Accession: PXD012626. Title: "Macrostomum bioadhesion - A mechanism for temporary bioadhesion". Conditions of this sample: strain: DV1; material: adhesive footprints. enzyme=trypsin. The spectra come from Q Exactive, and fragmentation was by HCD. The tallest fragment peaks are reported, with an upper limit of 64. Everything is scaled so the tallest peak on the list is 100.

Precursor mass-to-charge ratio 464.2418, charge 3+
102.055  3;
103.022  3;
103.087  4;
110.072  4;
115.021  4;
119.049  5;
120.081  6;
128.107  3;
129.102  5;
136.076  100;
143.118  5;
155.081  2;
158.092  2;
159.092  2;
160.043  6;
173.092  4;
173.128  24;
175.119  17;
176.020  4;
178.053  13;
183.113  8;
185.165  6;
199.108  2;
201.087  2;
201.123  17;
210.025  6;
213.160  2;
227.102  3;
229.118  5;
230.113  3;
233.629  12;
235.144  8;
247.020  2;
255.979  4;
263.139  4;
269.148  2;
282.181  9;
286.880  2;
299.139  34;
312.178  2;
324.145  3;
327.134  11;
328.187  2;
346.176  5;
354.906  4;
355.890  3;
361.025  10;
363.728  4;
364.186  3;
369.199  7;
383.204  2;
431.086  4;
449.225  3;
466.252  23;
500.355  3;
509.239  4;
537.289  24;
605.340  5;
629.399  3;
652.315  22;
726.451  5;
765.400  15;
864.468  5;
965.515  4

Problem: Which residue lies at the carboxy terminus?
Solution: It is arginine (R).

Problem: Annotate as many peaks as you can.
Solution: imm(Y) (136.076), a2 (299.139), VT-CO internal (173.128), y5 (537.289), y4 (466.252), y6 (652.315), VT internal (201.123), y1 (175.119), y7 (765.400), y4(2+) (233.629), b2 (327.134), VT-H2O internal (183.113), YV-CO internal (235.144), y3 (369.199), VI-CO internal (185.165), y8 (864.468), ID internal (229.118), YVT-H2O internal (346.176), b4-H2O (509.239), imm(H) (110.072), y9 (965.515), YV internal (263.139), y4-NH3 (449.225), YVT internal (364.186), y1-NH3 (158.092), y2 (312.178), PG internal (155.081), VID internal (328.187), y5(2+) (269.148), VI internal (213.160), y7(2+) (383.204)

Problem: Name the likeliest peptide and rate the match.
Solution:
  YYVTVIDAPGHR - confident, 99%

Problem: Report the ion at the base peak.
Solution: That peak, m/z 136.076, is imm(Y): the immonium ion of tyrosine.

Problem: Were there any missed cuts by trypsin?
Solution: Missed sites: 0.

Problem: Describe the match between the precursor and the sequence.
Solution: With a calculated m/z of 464.2420, the error comes to -0.4 ppm.